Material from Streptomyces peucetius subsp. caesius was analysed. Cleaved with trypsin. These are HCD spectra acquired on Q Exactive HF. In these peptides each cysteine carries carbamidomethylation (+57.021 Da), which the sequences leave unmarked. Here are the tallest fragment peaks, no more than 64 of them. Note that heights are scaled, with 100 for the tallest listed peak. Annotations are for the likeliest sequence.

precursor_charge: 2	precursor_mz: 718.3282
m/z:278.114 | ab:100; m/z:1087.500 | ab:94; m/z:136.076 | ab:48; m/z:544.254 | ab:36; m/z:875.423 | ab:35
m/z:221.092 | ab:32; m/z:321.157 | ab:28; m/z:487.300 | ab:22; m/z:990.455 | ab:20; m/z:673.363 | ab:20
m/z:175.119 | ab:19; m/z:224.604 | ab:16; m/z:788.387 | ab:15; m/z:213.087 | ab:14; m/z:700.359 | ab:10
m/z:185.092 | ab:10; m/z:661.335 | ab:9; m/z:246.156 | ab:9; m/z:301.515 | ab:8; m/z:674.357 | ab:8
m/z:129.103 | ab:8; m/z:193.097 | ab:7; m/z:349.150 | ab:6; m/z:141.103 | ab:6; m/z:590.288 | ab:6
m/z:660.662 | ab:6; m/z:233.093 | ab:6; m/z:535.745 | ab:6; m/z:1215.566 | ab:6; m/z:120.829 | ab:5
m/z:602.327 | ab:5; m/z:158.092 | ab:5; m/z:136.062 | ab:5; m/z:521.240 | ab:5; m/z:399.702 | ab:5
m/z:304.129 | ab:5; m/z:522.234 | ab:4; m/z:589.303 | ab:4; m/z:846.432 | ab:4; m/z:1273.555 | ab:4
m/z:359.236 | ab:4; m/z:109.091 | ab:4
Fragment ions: 136.076 is Imm-Y | 158.092 is y1-NH3 | 175.119 is y1 | 185.092 is internal PD-CO | 193.097 is a2 | 213.087 is internal PD | 221.092 is b2 | 246.156 is y2 | 278.114 is b3 | 321.157 is a4 | 349.150 is b4 | 359.236 is y3 | 487.300 is y4 | 535.745 is y10-NH3++ | 544.254 is y10++ | 602.327 is y5 | 673.363 is y6 | 788.387 is y7 | 875.423 is y8 | 990.455 is y9 | 1087.500 is y10 | 1215.566 is y12
Putative peptide: YGGAPDSDADQLAR 99%
Bond coverage: 12 of 13
Observed mass: 1434.642 Da
Residues whose order the peaks leave open: Y1-G2